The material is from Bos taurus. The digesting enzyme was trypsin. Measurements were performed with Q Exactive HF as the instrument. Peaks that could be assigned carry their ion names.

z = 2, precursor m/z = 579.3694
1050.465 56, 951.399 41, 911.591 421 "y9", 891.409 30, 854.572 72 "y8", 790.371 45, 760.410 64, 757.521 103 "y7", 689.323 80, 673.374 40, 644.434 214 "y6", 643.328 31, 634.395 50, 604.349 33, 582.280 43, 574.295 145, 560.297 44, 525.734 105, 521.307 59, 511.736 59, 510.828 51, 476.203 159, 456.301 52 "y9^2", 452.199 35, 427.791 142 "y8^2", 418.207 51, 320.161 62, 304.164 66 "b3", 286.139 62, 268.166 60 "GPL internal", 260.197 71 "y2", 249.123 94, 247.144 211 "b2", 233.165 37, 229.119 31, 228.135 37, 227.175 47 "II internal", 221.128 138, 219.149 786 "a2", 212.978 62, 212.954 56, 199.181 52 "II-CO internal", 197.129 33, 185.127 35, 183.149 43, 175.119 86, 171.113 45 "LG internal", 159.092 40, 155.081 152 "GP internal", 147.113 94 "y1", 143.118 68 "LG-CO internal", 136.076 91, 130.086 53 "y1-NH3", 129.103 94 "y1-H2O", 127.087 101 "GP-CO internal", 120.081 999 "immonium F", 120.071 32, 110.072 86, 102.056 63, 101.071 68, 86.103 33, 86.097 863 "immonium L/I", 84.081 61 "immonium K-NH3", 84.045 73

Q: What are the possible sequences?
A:
- FVGPLGTIIIK - very strong, 99%
Likely co-fragmented peptide: FHDHLGEDVLLFTTDGVNER (4+), giving y1 175.119, y3 418.207, y5 574.295, y6 689.323, y7 790.371, b8 951.399, b9 1050.465